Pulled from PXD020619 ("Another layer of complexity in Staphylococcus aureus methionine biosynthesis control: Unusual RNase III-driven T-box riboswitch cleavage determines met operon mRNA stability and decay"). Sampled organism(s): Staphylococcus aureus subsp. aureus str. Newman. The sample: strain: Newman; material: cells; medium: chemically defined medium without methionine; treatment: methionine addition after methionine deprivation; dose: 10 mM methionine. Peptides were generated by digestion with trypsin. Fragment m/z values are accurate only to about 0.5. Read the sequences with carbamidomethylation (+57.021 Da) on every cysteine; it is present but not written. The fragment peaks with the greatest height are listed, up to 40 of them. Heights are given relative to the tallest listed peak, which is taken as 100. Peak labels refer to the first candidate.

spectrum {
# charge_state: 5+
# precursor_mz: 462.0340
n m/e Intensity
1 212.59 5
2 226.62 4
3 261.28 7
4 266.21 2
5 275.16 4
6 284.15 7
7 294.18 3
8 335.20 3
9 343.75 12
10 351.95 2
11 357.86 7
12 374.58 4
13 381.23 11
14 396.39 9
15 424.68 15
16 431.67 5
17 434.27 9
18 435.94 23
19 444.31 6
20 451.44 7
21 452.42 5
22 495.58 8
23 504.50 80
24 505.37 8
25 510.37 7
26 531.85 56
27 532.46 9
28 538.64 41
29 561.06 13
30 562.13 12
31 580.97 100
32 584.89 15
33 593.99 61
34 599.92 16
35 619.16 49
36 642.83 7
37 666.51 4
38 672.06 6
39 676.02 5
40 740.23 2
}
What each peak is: y4 510.37 | y8^2 504.50 | y9^2 561.06 | y11^2 676.02 | y12^2 740.23 | y13^3 531.85 | y14^3 580.97 | b5^2 226.62 | b6^2 284.15 | b11^2 593.99 | b11^3 396.39 | b16^3 599.92 | b11-H2O^2 584.89 | a3 266.21 | y3 or b4 381.23 | b5-H2O or b12^3 434.27
Candidate: GVHSADFNKDDIDRLLESFK
Estimated confidence: 0.99
Alternative assignments: none in contention
PTMs: none; Molecular formula: C101H156N28O34; Error: -0.1 ppm; Bond coverage: 8 of 19; Stretches of unproven order: G1-A5, D13-L16, E17-K20